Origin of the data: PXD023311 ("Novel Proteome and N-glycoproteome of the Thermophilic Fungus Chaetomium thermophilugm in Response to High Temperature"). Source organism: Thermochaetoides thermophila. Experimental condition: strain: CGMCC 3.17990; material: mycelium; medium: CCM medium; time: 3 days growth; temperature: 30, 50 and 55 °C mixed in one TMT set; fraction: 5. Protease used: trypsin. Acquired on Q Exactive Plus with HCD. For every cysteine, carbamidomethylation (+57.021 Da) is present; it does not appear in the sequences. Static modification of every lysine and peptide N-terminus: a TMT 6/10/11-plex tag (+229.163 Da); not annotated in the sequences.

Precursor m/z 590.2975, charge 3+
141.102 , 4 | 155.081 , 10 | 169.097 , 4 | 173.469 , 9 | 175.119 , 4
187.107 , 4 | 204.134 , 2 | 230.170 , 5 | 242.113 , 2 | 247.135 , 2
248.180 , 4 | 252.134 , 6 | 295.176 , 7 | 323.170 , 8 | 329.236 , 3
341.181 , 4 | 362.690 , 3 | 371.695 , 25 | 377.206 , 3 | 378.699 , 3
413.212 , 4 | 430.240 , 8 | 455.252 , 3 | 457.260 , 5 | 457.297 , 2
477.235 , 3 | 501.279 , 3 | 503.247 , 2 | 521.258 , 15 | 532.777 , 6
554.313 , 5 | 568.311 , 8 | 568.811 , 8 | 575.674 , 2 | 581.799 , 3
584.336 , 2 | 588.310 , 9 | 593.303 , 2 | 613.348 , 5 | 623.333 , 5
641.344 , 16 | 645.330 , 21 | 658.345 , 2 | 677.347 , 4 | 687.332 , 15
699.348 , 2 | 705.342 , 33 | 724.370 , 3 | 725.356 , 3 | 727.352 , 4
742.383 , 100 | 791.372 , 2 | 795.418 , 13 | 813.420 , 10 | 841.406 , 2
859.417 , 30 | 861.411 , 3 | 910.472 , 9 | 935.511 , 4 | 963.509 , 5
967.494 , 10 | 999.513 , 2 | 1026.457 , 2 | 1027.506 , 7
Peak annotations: y1 at 175.119; y4 at 430.240; y5 at 501.279; y6 at 588.310; y7 at 645.330; y7++ at 323.170; y8 at 742.383; y8++ at 371.695; y9 at 813.420; y10 at 910.472; y11 at 967.494; y12++ at 532.777; b1 at 377.206; b3 at 521.258; b5 at 705.342; b7 at 859.417; b9 at 1027.506; y4-NH3 at 413.212; y8-H2O at 724.370; y8-NH3 at 725.356; y8-H2O++ at 362.690; b3-CH4SO at 457.260; b3-H2O at 503.247; b4-CH4SO at 554.313; b5-CH4SO at 641.344; b5-H2O at 687.332; b7-CH4SO at 795.418; b7-H2O at 841.406; b9-CH4SO at 963.509; a5 at 677.347; a9 at 999.513; internal-PA-CO at 141.102; internal-PG at 155.081; internal-PA at 169.097; internal-GSP at 242.113; internal-PGP at 252.134; tag ion at 230.170
Assignment: M[Oxidation]GSPSPGPAPGSAPASR, high
Theoretical neutral mass: 1767.8777 Da | Backbone bonds with an ion: 12 of 16 | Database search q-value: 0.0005 | Protein match: AMP deaminase (CTHT_0003200, G0RZJ7) | Neutral mass: 1767.871 Da | Residues the ladder does not order: G2-S3, P4-S5, P14-S16